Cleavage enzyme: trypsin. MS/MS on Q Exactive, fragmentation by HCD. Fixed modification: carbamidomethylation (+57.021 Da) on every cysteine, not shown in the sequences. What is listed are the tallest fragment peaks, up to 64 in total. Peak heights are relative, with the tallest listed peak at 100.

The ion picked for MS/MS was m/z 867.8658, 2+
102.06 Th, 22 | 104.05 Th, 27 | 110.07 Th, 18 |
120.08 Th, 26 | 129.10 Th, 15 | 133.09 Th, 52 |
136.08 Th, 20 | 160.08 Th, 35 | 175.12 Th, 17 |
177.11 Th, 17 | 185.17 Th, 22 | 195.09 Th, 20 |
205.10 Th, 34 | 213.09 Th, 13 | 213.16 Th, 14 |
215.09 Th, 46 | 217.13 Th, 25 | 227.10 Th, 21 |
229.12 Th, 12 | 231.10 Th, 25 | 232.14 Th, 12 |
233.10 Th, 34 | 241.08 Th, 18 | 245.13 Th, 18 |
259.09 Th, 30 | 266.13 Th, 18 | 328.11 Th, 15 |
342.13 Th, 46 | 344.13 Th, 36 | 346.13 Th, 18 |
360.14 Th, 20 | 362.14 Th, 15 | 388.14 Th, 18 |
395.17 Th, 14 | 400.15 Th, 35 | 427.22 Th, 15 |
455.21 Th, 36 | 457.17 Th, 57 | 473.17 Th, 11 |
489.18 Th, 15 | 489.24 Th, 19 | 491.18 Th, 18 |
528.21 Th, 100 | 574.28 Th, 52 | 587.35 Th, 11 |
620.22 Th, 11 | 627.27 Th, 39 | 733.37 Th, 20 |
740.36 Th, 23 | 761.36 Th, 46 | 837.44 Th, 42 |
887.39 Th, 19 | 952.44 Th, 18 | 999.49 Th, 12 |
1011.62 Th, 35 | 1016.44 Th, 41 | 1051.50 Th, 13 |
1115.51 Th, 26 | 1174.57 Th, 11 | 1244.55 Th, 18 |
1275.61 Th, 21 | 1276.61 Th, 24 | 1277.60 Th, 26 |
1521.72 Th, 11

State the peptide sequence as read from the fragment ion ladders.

The precursor m/z of 867.8658 at charge 2+ translates to a neutral mass of 1733.717 Da.

y series (read from the C-terminus; start 19.018, water plus a proton):
y ion 400.15: +381.13 = a gap, not read here
y ion 457.17: +57.02 = G
y ion 528.21: +71.04 = A
y ion 627.27: +99.06 = V
y ion 740.36: +113.09 = L/I
y ion 887.39: +147.03 = M(+15.99)
y ion 1016.44: +129.05 = E
y ion 1115.51: +99.07 = V
y ion 1244.55: +129.04 = E
Going from the last y ion to the whole peptide (MH+): 490.17 = a gap, not read here

In the b series, reading runs from the N-terminus and begins at a proton (1.007):
b2 233.10: +232.09 = maybe M + T; order not shown
b3 362.14: +129.04 = E
b4 491.18: +129.04 = E
b5 620.22: +129.04 = E

So far the sequence reads {232.09}EEEVEM(ox)LVAG{381.13}, with masses in place of the unread parts. L = Leu or Ile.

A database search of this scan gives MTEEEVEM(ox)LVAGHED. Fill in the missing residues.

MT weighs 232.088, for the gap of 232.09.
HED weighs 381.128, for the gap of 381.13.
The whole peptide comes to 1733.712 Da, against 1733.717 measured.

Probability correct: 0.99
Fragment annotation:
* 528.21 = y5
* 457.17 = y4
* 342.13 = internal-TEE-H2O
* 215.09 = b2-H2O
* 1016.44 = y9
* 627.27 = y6
* 344.13 = b3-H2O
* 400.15 = y3
* 205.10 = a2
* 233.10 = b2
* 104.05 = immonium M
* 1115.51 = y10
* 740.36 = y7
* 102.06 = immonium E
* 360.14 = internal-TEE
* 489.24 = internal-VEM(ox)L
* 887.39 = y8
* 1244.55 = y11
* 266.13 = internal-AGH
* 491.18 = b4
* 110.07 = immonium H
* 952.44 = y9-CH4SO
* 388.14 = internal-EEE
* 362.14 = b3
* 489.18 = internal-TEEE
* 395.17 = internal-AGHE
* 1051.50 = y10-CH4SO
* 473.17 = b4-H2O
* 620.22 = b5